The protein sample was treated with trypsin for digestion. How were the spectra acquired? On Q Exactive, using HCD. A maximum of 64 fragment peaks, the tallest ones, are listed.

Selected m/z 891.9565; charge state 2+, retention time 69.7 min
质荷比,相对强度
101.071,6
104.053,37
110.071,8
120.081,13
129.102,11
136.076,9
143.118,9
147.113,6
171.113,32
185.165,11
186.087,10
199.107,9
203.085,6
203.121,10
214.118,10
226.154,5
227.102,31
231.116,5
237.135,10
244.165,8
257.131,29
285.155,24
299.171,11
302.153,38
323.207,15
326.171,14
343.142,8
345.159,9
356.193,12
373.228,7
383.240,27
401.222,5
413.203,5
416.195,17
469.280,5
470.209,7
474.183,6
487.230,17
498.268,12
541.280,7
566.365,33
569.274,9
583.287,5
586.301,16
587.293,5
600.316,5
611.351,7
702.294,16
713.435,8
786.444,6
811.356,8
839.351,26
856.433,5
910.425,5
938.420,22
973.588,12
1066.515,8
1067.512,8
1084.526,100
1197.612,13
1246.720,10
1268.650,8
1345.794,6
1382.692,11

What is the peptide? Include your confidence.
VAMVNAIPMNMLDHVK - almost certain, 99%

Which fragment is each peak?
| m/z | ion |
|---|---|
| 1084.526 | y9 |
| 302.153 | b3 |
| 104.053 | imm(M) |
| 171.113 | b2 |
| 383.240 | y3 |
| 285.155 | int. VNA |
| 416.195 | int. AMVN |
| 586.301 | b6 |
| 702.294 | int. PMNMLD |
| 1197.612 | y10 |
| 498.268 | y4 |
| 129.102 | y1-H2O |
| 299.171 | int. NAI |
| 1382.692 | y12 |
| 186.087 | int. NA |
| 203.121 | int. MV-CO |
| 214.118 | int. VN |
| 237.135 | int. HV |
| 345.159 | int. MVN |
| 569.274 | b6-NH3 |
| 143.118 | a2 |
| 1067.512 | y9-H2O M+1 |
| 1066.515 | y9-H2O |
| 343.142 | int. PMN |
| 110.071 | imm(H) |
| 1268.650 | y11 |
| 373.228 | a4 |
| 611.351 | y5 |
| 474.183 | int. PMNM |
| 203.085 | int. AM |
| 147.113 | y1 |
| 856.433 | y7 |
| 401.222 | b4 |
| 231.116 | int. MV |

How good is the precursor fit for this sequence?
The theoretical value, m/z 891.9568, yields a relative error of -0.3 ppm.

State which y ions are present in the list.
y1, y3, y4, y5, y7, y9, y10, y11 and y12.

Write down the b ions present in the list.
b2, b3, b4 and b6.

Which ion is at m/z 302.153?
At m/z 302.153 the ion is b3, which denotes the first 3 residues (VAM), charge 1+.